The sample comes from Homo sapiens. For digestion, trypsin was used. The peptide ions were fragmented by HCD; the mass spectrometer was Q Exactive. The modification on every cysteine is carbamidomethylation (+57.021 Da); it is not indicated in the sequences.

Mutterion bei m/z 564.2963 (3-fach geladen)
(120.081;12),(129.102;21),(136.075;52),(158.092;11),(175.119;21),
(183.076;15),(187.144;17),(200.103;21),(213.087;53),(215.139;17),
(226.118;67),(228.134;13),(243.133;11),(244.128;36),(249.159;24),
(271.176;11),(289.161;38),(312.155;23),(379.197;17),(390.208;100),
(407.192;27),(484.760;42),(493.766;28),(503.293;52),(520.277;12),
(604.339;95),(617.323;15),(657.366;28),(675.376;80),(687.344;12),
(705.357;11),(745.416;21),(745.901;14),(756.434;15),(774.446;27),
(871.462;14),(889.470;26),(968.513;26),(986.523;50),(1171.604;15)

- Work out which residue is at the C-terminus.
  Arginine, i.e. R.

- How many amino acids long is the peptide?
  18 residues.

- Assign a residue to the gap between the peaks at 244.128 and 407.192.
  The separation is 163.064, consistent with tyrosine (Y) at residue mass 163.063.

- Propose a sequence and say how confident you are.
  GSVYIGGAPDVATLTGGR
P(correct): 0.99

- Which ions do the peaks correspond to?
  y1 175.119, y3 289.161, y4 390.208, y5 503.293, y6 604.339, y7 675.376, y8 774.446, y9 889.470, y10 986.523, y10++ 493.766, y13 1171.604, b3 244.128, b4 407.192, b5 520.277, b8 705.357, y1-NH3 158.092, y7-H2O 657.366, y8-H2O 756.434, y9-H2O 871.462, y10-H2O 968.513, y10-H2O++ 484.760, b3-H2O 226.118, b8-H2O 687.344, a4 379.197, int. TL-CO 187.144, int. PD 213.087, int. TL 215.139, int. IGG 228.134, int. PDV 312.155, Y immonium 136.075

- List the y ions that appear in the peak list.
  y1, y3, y4, y5, y6, y7, y8, y9, y10 and y13.

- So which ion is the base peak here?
  Ion: y4. m/z: 390.208. Corresponds to the last 4 residues (TGGR), charge 1+.